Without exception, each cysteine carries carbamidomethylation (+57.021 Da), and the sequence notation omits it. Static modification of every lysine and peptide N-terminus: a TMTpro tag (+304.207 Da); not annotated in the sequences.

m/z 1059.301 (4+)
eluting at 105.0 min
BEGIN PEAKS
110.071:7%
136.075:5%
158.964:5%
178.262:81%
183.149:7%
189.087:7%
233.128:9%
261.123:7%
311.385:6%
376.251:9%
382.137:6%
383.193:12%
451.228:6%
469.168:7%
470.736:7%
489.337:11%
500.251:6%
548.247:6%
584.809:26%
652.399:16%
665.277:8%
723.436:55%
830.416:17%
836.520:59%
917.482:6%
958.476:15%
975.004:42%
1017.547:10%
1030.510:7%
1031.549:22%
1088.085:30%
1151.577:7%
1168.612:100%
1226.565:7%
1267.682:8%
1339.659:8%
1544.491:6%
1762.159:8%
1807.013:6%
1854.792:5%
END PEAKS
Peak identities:
451.228	y3+ +FER
830.416	y6+ +HEL
958.476	y7+ +Q
1168.612	y9+ +PI
584.809	y9++
1267.682	y10+ +V
1030.510	y17++
376.251	b1+ +A
489.337	b2+ +L
652.399	b3+ +Y
723.436	b4+ +A
836.520	b5+ +I
917.482	b14++
975.004	b15++ +D
1031.549	b16++ +I
1088.085	b17++ +L
470.736	y7-H2O++
1151.577	y9-NH3+
189.087	internal TS
233.128	internal PY-CO
261.123	internal PY
382.137	internal HED
383.193	internal PGLD
469.168	internal SHED
665.277	internal PYTSTD
110.071	immonium H
136.075	immonium Y
Candidate peptides:
1) ALYAIPGLDYVSHEDILPYTSTDQVPIQHELFER (good, 90%)
Mods: only the fixed ones; Elemental formula: C188[13C]7H294N44[15N]2O59; Calculated monoisotopic mass: 4233.1595 Da; Bonds covered: 14 of 33; Taxon: Mus musculus; Measured neutral mass: 4233.175 Da

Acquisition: Source organism: Mus musculus. The sample: material: heart. Protease: trypsin. Measured on Orbitrap Fusion Lumos (HCD).